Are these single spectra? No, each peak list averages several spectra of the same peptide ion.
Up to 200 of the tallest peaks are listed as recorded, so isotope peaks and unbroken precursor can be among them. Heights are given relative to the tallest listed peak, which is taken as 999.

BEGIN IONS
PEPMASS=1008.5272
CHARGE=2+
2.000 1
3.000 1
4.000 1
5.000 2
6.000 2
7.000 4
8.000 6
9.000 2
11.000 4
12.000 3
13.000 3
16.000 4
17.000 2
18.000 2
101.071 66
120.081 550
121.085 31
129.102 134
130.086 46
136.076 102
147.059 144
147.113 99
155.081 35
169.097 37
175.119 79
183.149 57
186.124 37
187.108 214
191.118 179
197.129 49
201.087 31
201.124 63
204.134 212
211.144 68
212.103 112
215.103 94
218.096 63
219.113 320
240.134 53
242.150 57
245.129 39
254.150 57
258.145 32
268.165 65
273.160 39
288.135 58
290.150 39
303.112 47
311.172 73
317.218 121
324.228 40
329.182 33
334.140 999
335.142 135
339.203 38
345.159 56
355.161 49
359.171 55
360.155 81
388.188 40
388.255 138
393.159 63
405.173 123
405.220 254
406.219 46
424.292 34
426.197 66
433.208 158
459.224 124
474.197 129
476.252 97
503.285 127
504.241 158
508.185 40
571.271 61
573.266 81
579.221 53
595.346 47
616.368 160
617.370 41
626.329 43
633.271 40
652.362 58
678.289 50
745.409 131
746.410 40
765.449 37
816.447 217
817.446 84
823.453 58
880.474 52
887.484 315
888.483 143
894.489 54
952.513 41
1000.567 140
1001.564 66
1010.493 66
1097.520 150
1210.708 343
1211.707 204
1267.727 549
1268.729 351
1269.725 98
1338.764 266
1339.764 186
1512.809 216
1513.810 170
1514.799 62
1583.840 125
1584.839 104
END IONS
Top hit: FADVAC(+71.04)AGPLLAAELDALGK
How sure: almost certain
Modifications: propionamide on C6
Intensity explained: 76%
Source protein: Phosphoglycerate kinase (pgk, P0A799)
Location: 157-176
Residues the ladder does not order: F1-A2, P9-L10
Interpreted peaks:
  147.11 y_1+ +K
  204.13 y_2+ +G
  317.22 y_3+ +L
  388.26 y_4+ +A
  503.29 y_5+ +D
  616.37 y_6+ +L
  745.41 y_7+ +E
  816.45 y_8+ +A
  887.48 y_9+ +A
  1000.57 y_10+ +L
  1210.71 y_12+ +PL
  1267.73 y_13+ +G
  1338.76 y_14+ +A
  1512.81 y_15+ +C(+71.04)
  1583.84 y_16+ +A
  219.11 b_2+ +FA
  334.14 b_3+ +D
  433.21 b_4+ +V
  504.24 b_5+ +A
  678.29 b_6+ +C(+71.04)
  129.10 y_1-H2O+
  130.09 y_1-NH3+
  186.12 y_2-H2O+
  187.11 y_2-NH3+
  191.12 a_2+
  405.22 a_4+
  476.25 a_5+
  155.08 int(GP)
  183.15 int(PL-CO)
  201.09 int(AE)
  211.14 int(PL)
  215.10 int(DV)
  242.15 int(ALG)
  268.17 int(GPL)
  303.11 int(C(+71.04)AG)
  324.23 int(PLL)
  339.20 int(AGPL)
  345.16 int(VAC(+71.04))
  595.35 int(PLLAAE)
  120.08 imm(F)
  121.09 imm(F) M+1
  335.14 b_3+ M+1
  406.22 a_4+ M+1
  617.37 y_6+ M+1
  746.41 y_7+ M+1
  817.45 y_8+ M+1
  888.48 y_9+ M+1
  1001.56 y_10+ M+1
  1211.71 y_12+ M+1
  1268.73 y_13+ M+1
  1269.73 y_13+ M+2
  1339.76 y_14+ M+1
  1513.81 y_15+ M+1
  1514.80 y_15+ M+2
  1584.84 y_16+ M+1

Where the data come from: Species of origin: Escherichia coli. The fragments were produced by HCD.